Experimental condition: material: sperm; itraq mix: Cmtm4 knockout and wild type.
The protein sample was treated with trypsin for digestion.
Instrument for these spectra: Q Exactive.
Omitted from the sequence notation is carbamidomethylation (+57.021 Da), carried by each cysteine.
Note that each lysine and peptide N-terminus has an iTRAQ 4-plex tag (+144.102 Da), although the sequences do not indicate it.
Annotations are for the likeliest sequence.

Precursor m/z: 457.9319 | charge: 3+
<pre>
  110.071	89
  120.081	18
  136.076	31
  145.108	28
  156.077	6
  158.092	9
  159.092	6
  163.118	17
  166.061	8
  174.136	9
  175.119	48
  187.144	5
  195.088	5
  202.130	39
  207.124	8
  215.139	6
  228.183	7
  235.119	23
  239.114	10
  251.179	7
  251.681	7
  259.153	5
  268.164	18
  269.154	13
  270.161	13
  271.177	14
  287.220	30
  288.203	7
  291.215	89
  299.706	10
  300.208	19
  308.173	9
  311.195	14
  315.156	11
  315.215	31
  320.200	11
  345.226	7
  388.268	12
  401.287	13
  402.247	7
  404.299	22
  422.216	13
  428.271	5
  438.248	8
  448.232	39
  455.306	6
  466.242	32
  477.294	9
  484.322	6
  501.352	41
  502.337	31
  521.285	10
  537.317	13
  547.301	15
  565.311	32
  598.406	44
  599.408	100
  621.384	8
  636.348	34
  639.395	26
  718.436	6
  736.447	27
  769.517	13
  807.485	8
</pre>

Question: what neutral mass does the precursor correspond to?
1370.774 Da, which is the difference m/z − 1.00728 multiplied by 3.

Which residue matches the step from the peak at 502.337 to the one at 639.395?
gap=137.058; residue=histidine (H); residue mass=137.059

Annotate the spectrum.
175.119  y1 +R
288.203  y2 +I
401.287  y3 +L
502.337  y4 +T
639.395  y5 +H
320.200  y5^2
736.447  y6 +P
807.485  y7 +A
308.173  b1 +Y
466.242  b3 +GT
565.311  b4 +V
636.348  b5 +A
158.092  y1-NH3
271.177  y2-NH3
484.322  y4-H2O
621.384  y5-H2O
311.195  y5-H2O^2
718.436  y6-H2O
448.232  b3-H2O
547.301  b4-H2O
438.248  a3
537.317  a4
187.144  TL-CO internal
207.124  PH-CO internal
215.139  TL internal
235.119  PH internal
239.114  HT internal
268.164  VAP internal
110.071  imm(H)
136.076  imm(Y)
145.108  whole tag

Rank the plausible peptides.
YGTVAPHTLIR, probability 0.99